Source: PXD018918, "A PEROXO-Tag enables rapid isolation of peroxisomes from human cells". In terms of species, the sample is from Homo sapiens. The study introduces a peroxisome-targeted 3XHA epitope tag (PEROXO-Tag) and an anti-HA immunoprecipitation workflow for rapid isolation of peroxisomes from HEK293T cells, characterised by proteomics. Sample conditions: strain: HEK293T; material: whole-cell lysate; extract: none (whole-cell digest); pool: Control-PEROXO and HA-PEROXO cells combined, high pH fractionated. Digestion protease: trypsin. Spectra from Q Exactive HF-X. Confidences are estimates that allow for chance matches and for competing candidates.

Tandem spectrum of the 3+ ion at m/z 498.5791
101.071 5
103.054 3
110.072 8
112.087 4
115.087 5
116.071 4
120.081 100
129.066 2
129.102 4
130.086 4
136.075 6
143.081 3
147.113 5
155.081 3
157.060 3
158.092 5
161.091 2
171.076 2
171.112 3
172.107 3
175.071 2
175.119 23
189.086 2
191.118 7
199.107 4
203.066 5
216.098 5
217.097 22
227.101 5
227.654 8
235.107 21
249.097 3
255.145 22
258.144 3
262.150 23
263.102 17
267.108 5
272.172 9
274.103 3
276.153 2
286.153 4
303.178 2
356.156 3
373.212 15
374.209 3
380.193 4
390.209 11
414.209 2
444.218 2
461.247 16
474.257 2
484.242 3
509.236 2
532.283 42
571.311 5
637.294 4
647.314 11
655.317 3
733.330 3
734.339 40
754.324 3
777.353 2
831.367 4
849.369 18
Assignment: LEHEQASQPTPEK
Chance of being right: 90%
Mods: none | Molecular formula: C63H100N18O24 | Theoretical neutral mass: 1492.7158 Da | Bonds covered: 8 of 12 | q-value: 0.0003 | Observed mass: 1492.715 Da
Assignments: 147.113: y_1+ +K; 276.153: y_2+ +E; 373.212: y_3+ +P; 474.257: y_4+ +T; 571.311: y_5+ +P; 380.193: b_3+ +LEH; 509.236: b_4+ +E; 637.294: b_5+ +Q; 129.102: y_1-H2O+; 130.086: y_1-NH3+; 258.144: y_2-H2O+; 484.242: y_9-H2O++; 777.353: b_7-H2O+; 101.071: Q immonium; 110.072: H immonium